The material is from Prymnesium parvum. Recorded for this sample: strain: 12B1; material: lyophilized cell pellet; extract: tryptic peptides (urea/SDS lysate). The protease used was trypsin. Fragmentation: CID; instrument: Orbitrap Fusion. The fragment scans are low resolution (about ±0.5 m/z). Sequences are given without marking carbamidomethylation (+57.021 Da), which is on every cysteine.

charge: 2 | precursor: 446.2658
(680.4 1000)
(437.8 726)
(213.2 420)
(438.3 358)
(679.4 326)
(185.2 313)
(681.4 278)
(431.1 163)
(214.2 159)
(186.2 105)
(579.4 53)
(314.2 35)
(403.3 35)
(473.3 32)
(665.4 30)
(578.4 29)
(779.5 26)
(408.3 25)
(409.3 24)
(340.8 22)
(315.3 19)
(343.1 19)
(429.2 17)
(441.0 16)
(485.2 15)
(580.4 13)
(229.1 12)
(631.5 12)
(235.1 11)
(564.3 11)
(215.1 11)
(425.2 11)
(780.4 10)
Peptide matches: {"IVTGIGGFK": "highly likely, 90%"}
PTMs: none
Molecular formula: C42H70N10O11
Calculated monoisotopic mass: 890.5226 Da
Precursor mass error: -6.2 ppm
Explained intensity: 26%
Protein match: Mitochondrial carrier protein (AB1Y20_003624, A0AB34J5C6)
Order taken from the database: I1-V2, G4-I5, G6-K9
Annotation: 213.2 -> b2, 679.4 -> y7, 185.2 -> a2, 314.2 -> b3, 578.4 -> y6, 408.3 -> y4